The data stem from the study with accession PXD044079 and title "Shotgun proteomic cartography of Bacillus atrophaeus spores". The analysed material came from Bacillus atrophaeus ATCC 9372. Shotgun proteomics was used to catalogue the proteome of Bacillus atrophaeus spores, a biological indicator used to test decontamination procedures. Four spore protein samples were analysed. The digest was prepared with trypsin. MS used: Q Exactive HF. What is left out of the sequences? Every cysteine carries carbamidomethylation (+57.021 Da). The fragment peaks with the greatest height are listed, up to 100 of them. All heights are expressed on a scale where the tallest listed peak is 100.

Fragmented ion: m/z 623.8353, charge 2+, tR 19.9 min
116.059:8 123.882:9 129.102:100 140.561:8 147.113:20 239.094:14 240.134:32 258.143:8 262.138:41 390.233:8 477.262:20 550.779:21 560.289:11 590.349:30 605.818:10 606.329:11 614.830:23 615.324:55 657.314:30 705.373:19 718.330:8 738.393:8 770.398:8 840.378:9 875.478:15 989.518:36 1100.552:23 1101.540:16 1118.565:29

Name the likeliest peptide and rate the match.
KENGIDLSKDK 99%

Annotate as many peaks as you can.
147.113 is y1 | 262.138 is y2 | 390.233 is y3 | 477.262 is y4 | 590.349 is y5 | 705.373 is y6 | 875.478 is y8 | 989.518 is y9 | 1118.565 is y10 | 258.143 is b2 | 657.314 is b6 | 770.398 is b7 | 1100.552 is b10 | 550.779 is b10++ | 129.102 is y1-H2O | 1101.540 is y10-NH3 | 240.134 is b2-H2O | 614.830 is p-H2O++ | 615.324 is p-NH3++

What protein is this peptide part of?
Chaperone protein DnaK (dnaK, A0ABN3ZBE7), residues 216 to 226.

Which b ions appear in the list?
b2, b6, b7 and b10.

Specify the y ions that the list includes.
y1, y2, y3, y4, y5, y6, y8, y9 and y10.

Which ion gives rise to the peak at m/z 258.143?
Assignment for m/z 258.143: b2, i.e. the first 2 residues (KE), charge 1+.